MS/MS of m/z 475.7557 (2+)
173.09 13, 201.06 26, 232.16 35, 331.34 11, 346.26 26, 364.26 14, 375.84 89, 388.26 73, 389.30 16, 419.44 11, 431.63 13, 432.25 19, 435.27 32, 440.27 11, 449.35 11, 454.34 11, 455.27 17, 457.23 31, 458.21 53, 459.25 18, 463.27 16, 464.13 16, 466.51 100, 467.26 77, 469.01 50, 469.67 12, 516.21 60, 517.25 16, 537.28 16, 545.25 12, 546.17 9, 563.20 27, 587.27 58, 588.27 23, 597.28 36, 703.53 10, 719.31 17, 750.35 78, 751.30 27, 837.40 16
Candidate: LSYAQGVGR
Probability correct: 99%
Competing matches: none in contention
Mods: none
Elemental formula: C41H67N13O13
Share of listed intensity explained: 61%
Observed mass: 949.497 Da
Fragment annotation: a2 at 173.09; b2 at 201.06; y2 at 232.16; b3 at 364.26; y7(2+) at 375.84; y4 at 388.26; y4 iso1 at 389.30; y8(2+) at 419.44; b4 at 435.27; parent-H2O(2+) at 466.51; y5 at 516.21; y5 iso1 at 517.25; b5-H2O at 545.25; b5 at 563.20; y6 at 587.27; y6 iso1 at 588.27; b7 at 719.31; y7 at 750.35; y7 iso1 at 751.30; y8 at 837.40

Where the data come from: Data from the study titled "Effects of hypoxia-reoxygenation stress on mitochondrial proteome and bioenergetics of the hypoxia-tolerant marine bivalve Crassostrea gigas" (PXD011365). The sample derives from Magallana gigas. enzyme=trypsin. Expect fragment mass errors of up to 0.5 m/z.